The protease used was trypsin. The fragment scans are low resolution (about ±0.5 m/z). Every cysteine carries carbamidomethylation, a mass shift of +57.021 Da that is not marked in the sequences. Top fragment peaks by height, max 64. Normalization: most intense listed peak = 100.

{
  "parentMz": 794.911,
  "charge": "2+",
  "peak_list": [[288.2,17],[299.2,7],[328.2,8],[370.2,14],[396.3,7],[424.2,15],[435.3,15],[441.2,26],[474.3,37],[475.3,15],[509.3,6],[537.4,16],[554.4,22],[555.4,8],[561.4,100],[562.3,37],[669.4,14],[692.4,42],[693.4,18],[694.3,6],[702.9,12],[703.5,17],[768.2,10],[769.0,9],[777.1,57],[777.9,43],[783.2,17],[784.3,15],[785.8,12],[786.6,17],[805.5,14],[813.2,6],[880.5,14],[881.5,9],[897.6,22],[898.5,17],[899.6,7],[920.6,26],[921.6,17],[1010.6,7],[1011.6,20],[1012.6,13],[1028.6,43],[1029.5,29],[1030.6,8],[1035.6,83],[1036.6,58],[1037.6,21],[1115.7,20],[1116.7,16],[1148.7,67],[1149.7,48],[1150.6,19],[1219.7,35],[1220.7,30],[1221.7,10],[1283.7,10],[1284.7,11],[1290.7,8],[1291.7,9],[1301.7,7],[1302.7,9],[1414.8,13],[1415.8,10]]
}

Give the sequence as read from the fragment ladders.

Neutral precursor mass: 1587.807 Da, from m/z 794.911 at charge 2+.

In the y series, reading runs from the C-terminus and begins at water plus a proton (19.018):
y2 288.2: +269.2 = a gap (could be L/I + R, in either order)
y3 474.3: +186.1 = W
y4 561.4: +87.1 = S
y5 692.4: +131.0 = M
y6 805.5: +113.1 = L/I
y7 920.6: +115.1 = D
y8 1035.6: +115.0 = D
y9 1148.7: +113.1 = L/I
y10 1219.7: +71.0 = A
y11 1290.7: +71.0 = A
Last y -> MH+ (whole peptide): 298.1 = a gap, left open

b series (read from the N-terminus; start 1.007, a proton):
b 299.2: +298.2 = a gap, left open
b 370.2: +71.0 = A
b 441.2: +71.0 = A
b 554.4: +113.2 = L/I
b 669.4: +115.0 = D
b 897.6: +228.2 = a gap (could be D + L/I, or E + V, or M + P, or N + N, in either order)
b 1028.6: +131.0 = M
b 1115.7: +87.1 = S
b 1301.7: +186.0 = W
b 1414.8: +113.1 = L/I
From the final b ion to the whole peptide (MH+ minus water): 156.0 = R

Sequence with mass gaps: [298.2 Da]AALDDLMSWLR. Each L may be isoleucine.

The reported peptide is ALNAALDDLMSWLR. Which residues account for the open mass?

298.2: ALN, 298.164 by calculation
Calculated mass 1587.808 Da; observed 1587.807 Da.

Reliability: almost certain, 99%
Peak labels: y2 = 288.2, b3 = 299.2, b4 = 370.2, b5-NH3 = 424.2, b5 = 441.2, y3 = 474.3, y3+i = 475.3, y8-H2O^2 = 509.3, b6-NH3 = 537.4, b6 = 554.4, b6+i = 555.4, y4 = 561.4, y4+i = 562.3, b7 = 669.4, y5 = 692.4, y5+i = 693.4, y12^2 = 702.9, parent-H2O^2 = 785.8, y6 = 805.5, b9-NH3 = 880.5, b9-NH3+i = 881.5, b9 = 897.6, y7 = 920.6, y7+i = 921.6, b10-H2O = 1010.6, b10-NH3 = 1011.6, b10-NH3+i = 1012.6, b10 = 1028.6, b10+i = 1029.5, y8 = 1035.6, y8+i = 1036.6, b11 = 1115.7, b11+i = 1116.7, y9 = 1148.7, y9+i = 1149.7, y10 = 1219.7, y10+i = 1220.7, b12-H2O = 1283.7, b12-NH3 = 1284.7, y11 = 1290.7, b12 = 1301.7, b13 = 1414.8, b13+i = 1415.8